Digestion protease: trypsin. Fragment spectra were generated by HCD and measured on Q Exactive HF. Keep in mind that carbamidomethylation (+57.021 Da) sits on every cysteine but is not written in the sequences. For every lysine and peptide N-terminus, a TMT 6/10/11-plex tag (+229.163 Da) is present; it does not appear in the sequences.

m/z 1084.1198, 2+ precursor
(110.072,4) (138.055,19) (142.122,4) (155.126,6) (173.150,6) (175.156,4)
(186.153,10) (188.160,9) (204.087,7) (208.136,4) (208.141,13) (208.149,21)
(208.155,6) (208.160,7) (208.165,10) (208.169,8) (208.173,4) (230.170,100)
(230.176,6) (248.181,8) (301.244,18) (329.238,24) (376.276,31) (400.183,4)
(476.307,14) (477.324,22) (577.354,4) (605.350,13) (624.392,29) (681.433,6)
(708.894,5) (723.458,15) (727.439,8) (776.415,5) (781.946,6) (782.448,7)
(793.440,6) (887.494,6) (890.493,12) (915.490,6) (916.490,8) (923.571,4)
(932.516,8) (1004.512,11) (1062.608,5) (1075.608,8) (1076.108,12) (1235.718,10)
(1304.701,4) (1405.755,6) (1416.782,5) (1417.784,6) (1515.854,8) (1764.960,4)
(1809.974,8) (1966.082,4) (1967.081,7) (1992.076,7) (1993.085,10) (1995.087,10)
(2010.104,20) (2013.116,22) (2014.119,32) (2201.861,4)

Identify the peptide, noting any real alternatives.
VFEGNRPTNSIVFTK
How sure: 99%

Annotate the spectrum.
230.170 intact tag
301.244 a1
329.238 b1
376.276 y1
400.183 PTNS internal
476.307 b2
477.324 y2
577.354 a3
605.350 b3
624.392 y3
723.458 y4
776.415 b5
781.946 y12++
782.448 y12++ isotope
915.490 b6-NH3
923.571 y6
932.516 b6
1075.608 prec-NH3++
1076.108 prec-NH3++ isotope
1235.718 y9

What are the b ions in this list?
b1, b2, b3, b5 and b6.

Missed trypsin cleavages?
No.